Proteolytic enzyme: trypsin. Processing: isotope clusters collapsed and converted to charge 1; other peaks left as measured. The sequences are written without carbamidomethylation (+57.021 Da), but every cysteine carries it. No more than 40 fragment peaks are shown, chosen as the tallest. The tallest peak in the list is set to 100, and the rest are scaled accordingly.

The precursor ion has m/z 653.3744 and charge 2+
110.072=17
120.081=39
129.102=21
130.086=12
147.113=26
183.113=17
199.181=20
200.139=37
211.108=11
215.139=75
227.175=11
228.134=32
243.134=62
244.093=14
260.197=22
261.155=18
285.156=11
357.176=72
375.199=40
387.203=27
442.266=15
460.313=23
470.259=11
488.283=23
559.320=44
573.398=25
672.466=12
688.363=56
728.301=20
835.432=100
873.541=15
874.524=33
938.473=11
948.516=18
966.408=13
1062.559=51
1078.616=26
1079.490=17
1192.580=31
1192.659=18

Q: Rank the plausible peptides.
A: LNGFSDVITVIK
Estimated confidence: 99%

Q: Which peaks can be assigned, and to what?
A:
- y1, 147.113
- y2, 260.197
- y4, 460.313
- y5, 573.398
- y6, 672.466
- y8, 874.524
- y10, 1078.616
- y11, 1192.659
- b2, 228.134
- b3, 285.156
- y1-H2O, 129.102
- y1-NH3, 130.086
- b2-NH3, 211.108
- a2, 200.139
- immonium F, 120.081

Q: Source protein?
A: Probable protein arginine N-methyltransferase 1 (LOC104247870, A0A1U7YU33, Nicotiana sylvestris), residues 133 to 144 (not unique: other genes encoding it, 2).

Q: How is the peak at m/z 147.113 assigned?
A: m/z 147.113 is y1: the last residue (K), charge 1+.